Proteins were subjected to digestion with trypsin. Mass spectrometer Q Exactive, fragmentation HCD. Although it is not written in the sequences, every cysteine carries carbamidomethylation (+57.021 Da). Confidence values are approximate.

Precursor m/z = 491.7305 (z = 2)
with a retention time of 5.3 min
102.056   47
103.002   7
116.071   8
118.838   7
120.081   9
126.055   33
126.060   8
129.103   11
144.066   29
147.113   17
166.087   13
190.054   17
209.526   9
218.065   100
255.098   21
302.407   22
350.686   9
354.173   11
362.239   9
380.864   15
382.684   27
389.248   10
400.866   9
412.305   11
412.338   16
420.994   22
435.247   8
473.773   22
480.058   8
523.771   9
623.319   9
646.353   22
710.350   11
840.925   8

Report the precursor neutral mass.
Evaluating 2 × (m/z − 1.00728) gives 981.446 Da.

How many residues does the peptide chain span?
It contains 7 residues.

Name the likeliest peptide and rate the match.
[Acetyl]-TESSM[Oxidation]K[GG]K [99%]

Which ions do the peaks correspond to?
147.113 y1
389.248 y2
623.319 y4
710.350 y5
144.066 b1
129.103 y1-H2O
646.353 y5-CH4SO
255.098 b2-H2O
116.071 a1
102.056 imm(E)

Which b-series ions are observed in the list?
b1.

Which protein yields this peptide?
Maestro heat-like repeat-containing protein family member 1 (MROH1, Q8NDA8), residues 2 to 8.

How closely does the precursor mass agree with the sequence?
Calculated m/z: 491.7291; error: +2.8 ppm.